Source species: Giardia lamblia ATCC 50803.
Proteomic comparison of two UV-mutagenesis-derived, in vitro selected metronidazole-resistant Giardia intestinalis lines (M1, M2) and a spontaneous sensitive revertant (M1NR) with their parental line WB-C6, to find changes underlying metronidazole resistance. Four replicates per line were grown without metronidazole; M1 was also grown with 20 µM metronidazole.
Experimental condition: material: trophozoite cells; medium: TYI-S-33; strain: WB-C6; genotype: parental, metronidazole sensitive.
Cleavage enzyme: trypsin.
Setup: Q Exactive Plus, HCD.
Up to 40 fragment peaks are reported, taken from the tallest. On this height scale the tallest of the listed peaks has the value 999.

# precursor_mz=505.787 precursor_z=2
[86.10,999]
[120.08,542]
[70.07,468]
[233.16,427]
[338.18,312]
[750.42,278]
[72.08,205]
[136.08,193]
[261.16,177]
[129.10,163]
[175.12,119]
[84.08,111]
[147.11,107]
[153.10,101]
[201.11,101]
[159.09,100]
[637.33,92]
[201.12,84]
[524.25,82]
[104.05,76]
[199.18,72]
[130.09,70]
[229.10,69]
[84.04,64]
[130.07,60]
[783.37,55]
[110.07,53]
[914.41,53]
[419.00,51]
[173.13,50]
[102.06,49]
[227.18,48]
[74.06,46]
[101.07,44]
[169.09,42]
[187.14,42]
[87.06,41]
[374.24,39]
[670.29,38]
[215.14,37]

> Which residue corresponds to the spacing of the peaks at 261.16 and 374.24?
A residue mass of 113.08, that of leucine or isoleucine (L/I), matches the observed gap of 113.08.

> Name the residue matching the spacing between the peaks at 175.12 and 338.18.
A residue mass of 163.06, that of tyrosine (Y), matches the observed gap of 163.06.

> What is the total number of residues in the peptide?
It has 8 residues.

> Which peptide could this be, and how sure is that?
FILLADYR [almost certain, 99%]

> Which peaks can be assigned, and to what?
86.10 L/I immonium; 120.08 F immonium; 136.08 Y immonium; 175.12 y1; 199.18 internal IL-CO; 227.18 internal IL; 233.16 a2; 261.16 b2; 338.18 y2; 374.24 b3; 524.25 y4; 637.33 y5; 750.42 y6

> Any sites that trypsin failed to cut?
None present.